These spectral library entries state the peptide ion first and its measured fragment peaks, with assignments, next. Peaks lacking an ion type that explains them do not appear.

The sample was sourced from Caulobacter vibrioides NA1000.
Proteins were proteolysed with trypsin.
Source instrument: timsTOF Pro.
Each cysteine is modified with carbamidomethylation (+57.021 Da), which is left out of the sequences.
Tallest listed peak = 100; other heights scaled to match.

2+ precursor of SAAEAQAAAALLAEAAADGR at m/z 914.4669
1827.915/100.0 "precursor+"
1339.696/4.8 "b15+"
1270.677/17.0 "y14+"
1268.661/11.4 "b14+"
1199.644/4.5 "y13+"
1128.604/22.9 "y12+"
1057.557/8.6 "y11+"
986.520/16.9 "y10+"
955.486/50.4 "b11+"
937.472/3.9 "b11-H2O+"
905.455/8.0 "precursor-H2O++"
873.444/40.3 "y9+"
842.411/17.6 "b10+"
824.382/13.5 "b10-H2O+"
771.369/32.1 "b9+"
760.355/57.8 "y8+"
753.355/4.3 "b9-H2O+"
700.320/27.3 "b8+"
689.317/19.0 "y7+"
683.299/4.7 "b8-NH3+"
671.314/11.1 "y7-H2O+"
629.281/19.8 "b7+"
611.279/20.4 "b7-H2O+"
558.256/13.4 "b6+"
489.241/9.1 "y5+"
430.195/4.3 "b5+"
418.206/11.3 "y4+"
412.185/13.7 "b5-H2O+"
400.181/7.1 "internal AEAQ"
359.150/7.2 "b4+"
341.145/6.8 "b4-H2O+"
Conf.: confident, 99%

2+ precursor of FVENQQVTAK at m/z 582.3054
1016.533/13.5 "y9+"
999.513/1.5 "y9-NH3+"
917.468/100.0 "y8+"
900.440/16.3 "y8-NH3+"
899.471/5.9 "y8-H2O+"
845.416/2.8 "b7+"
788.428/30.9 "y7+"
771.400/8.2 "y7-NH3+"
728.331/4.5 "b6-H2O+"
674.387/11.4 "y6+"
657.359/5.3 "y6-NH3+"
656.365/7.7 "y6-H2O+"
618.281/3.7 "b5+"
601.267/1.9 "b5-NH3+"
546.320/16.4 "y5+"
529.291/1.6 "y5-NH3+"
528.307/1.5 "y5-H2O+"
508.774/4.2 "y9++"
500.256/1.9 "y9-NH3++"
500.210/8.4 "internal ENQQ"
490.226/3.4 "b4+"
459.241/2.5 "y8++"
418.266/8.7 "y4+"
376.187/7.3 "b3+"
358.178/1.8 "b3-H2O+"
343.160/2.5 "internal VEN"
319.198/20.5 "y3+"
247.143/10.1 "b2+"
219.149/17.6 "a2+"
Conf.: confident, 99%

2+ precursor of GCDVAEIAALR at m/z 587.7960
957.532/39.0 "y9+"
887.386/4.5 "b9+"
842.515/34.5 "y8+"
743.439/100.0 "y7+"
725.429/9.8 "y7-H2O+"
672.405/86.0 "y6+"
632.245/4.4 "b6+"
614.216/3.2 "b6-H2O+"
543.363/30.0 "y5+"
446.171/7.1 "internal CDVA"
430.275/18.0 "y4+"
333.087/27.9 "b3+"
Conf.: confident, 99%